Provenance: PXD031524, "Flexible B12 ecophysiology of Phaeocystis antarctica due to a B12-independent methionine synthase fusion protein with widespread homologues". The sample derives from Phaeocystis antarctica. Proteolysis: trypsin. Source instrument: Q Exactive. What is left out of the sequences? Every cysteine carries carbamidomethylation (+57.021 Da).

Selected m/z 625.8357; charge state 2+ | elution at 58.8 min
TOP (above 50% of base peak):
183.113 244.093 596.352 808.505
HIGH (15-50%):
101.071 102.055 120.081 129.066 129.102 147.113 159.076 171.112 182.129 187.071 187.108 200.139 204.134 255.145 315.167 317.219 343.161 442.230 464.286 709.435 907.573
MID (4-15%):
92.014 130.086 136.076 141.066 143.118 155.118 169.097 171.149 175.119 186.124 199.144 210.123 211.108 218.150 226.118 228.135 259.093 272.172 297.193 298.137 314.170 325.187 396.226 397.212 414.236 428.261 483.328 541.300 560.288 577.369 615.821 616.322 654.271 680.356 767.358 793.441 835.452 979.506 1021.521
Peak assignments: 147.113 (y1), 218.150 (y2), 680.356 (y6), 793.441 (y7), 979.506 (y9), 171.112 (b2), 129.102 (y1-H2O), 130.086 (y1-NH3), 200.139 (y2-H2O), 560.288 (y11-H2O 2+), 143.118 (a2), 102.055 (imm E), 136.076 (imm Y)
Proposed peptide: IGTGELDALYAK 90%
Modified residues: none | Calculated mass: 1249.6554 Da | Bonds covered: 6 of 11 | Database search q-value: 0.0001 | From protein: 2-oxoacid dehydrogenase acyltransferase catalytic domain-containing protein (PANT1444_LOCUS6240, A0A7S0ECH2) | Residues the ladder does not order: I1-G2, G4-E5, D7-Y10
Another precursor seems to contribute: QVGEEELFLGK [z=2] - 204.134 (y2), 228.135 (b2), 317.219 (y3), 464.286 (y4), 577.369 (y5), 835.452 (y7), 1021.521 (y9)